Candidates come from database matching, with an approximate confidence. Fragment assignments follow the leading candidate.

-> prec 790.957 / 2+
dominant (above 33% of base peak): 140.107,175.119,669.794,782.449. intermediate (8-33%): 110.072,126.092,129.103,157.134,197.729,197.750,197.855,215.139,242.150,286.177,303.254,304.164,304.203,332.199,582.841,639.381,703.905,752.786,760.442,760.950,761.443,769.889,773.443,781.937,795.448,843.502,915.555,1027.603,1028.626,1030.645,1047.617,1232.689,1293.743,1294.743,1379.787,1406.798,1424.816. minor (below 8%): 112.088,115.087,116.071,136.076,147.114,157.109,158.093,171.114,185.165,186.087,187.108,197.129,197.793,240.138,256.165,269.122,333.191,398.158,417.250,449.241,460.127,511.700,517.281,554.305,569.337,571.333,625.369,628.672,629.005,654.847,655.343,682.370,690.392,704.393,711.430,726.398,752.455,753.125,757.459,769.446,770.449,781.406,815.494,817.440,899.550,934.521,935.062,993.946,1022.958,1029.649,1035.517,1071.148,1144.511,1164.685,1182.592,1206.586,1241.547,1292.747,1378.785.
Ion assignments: 110.072 = immonium H, 112.088 = immonium R-NH3, 157.109 = y(1)-H2O, 157.134 = a(1), 158.093 = y(1)-NH3, 175.119 = y(1), 304.164 = y(2), 304.203 = a(2), 332.199 = b(2), 417.250 = y(3), 517.281 = b(4), 554.305 = y(4), 582.841 = b(9)^2+, 625.369 = y(10)^2+, 639.381 = b(10)^2+, 682.370 = y(5), 690.392 = y(11)-NH3^2+, 703.905 = b(11)^2+, 769.446 = b(6)-NH3, 782.449 = parent-NH3^2+, 795.448 = y(6), 899.550 = b(7), 934.521 = y(7)-NH3, 1027.603 = b(8), 1047.617 = y(8)-NH3, 1164.685 = b(9), 1232.689 = y(10)-NH3, 1378.785 = y(11)-H2O, 1379.787 = y(11)-NH3, 1406.798 = b(11)
Candidate peptides:
  K(+56.03)FGQLRLQHLER (more likely than not, 80%)
  anything else (less likely, 20%)
Neutral mass: 1579.899 Da

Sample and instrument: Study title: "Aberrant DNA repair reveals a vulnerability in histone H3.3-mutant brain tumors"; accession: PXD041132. Organism: Homo sapiens. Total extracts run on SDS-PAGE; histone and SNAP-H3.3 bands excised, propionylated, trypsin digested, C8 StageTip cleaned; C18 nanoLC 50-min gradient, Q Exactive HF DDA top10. Sample conditions: strain: U2OS; material: cells (histone gel bands from total extract). The enzyme used for digestion was trypsin. Which instrument and fragmentation? Q Exactive HF and HCD.